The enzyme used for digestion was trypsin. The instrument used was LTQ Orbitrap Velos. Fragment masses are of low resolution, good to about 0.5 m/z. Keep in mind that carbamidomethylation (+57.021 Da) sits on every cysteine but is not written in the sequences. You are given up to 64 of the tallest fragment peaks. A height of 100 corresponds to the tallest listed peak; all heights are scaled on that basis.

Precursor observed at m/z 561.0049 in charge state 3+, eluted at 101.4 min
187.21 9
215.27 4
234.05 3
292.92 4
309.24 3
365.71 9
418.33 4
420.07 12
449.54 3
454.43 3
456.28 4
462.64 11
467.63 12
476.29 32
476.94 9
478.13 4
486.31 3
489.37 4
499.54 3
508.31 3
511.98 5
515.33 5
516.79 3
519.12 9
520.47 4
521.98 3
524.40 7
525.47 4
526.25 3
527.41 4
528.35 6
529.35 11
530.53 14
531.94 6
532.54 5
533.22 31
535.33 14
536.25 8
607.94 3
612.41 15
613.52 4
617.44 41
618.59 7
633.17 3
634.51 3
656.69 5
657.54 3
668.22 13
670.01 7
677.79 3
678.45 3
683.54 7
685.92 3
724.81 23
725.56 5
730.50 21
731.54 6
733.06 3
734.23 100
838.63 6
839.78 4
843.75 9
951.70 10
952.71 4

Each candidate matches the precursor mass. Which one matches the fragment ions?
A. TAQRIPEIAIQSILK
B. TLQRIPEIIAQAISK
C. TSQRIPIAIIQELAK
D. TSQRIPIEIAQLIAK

TLQRIPEIIAQAISK (B). The matched b and y ions number 3 for A, 21 for B, 2 for C and 2 for D.

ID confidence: 0.99
Peak labels:
734.23  y(13)++
617.44  y(6)
476.29  b(8)++
533.22  b(9)++
724.81  b(13)++
730.50  y(7)
612.41  b(5)
535.33  y(10)++
668.22  b(12)++
467.63  b(8)-H2O++
420.07  b(7)++
529.35  y(5)-NH3
951.70  b(8)
365.71  y(7)++
187.21  a(2)
670.01  y(12)++
618.59  y(6) iso1
838.63  b(7)
731.54  y(7) iso1
528.35  y(5)-H2O
215.27  b(2)
418.33  y(4)
613.52  b(5) iso1
839.78  b(7) iso1
952.71  b(8) iso1